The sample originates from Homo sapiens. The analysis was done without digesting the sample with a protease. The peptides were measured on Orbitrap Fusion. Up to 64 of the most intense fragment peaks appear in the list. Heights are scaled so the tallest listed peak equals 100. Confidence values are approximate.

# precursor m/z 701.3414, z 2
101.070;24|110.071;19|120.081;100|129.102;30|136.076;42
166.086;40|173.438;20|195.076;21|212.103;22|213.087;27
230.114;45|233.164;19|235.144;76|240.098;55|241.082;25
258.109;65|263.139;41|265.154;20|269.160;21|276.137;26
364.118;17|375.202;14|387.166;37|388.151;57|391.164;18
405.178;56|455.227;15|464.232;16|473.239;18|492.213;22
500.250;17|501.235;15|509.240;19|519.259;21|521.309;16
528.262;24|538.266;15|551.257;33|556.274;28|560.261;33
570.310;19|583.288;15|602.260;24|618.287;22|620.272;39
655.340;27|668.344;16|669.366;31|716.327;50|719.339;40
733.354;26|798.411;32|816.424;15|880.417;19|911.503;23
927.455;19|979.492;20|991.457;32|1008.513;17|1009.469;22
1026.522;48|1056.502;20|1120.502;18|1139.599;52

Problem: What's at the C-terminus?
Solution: F (phenylalanine).

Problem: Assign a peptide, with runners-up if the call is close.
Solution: QEFLTDM[+15.9949]KQVF, 99%

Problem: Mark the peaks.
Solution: 166.086 (y1); 265.154 (y2); 521.309 (y4); 668.344 (y5); 258.109 (b2); 405.178 (b3); 1009.469 (b8); 375.202 (y3-18); 979.492 (y8-18); 240.098 (b2-18); 241.082 (b2-17); 387.166 (b3-18); 388.151 (b3-17); 500.250 (b4-18); 501.235 (b4-17); 716.327 (b6-18); 991.457 (b8-18); 1120.502 (b9-17); 560.261 (b9-18^2+); 101.070 (a1); 230.114 (a2); 276.137 (int M[+15.9949]K); 364.118 (int TDM[+15.9949]); 391.164 (int DM[+15.9949]K); 492.213 (int TDM[+15.9949]K); 120.081 (imm F)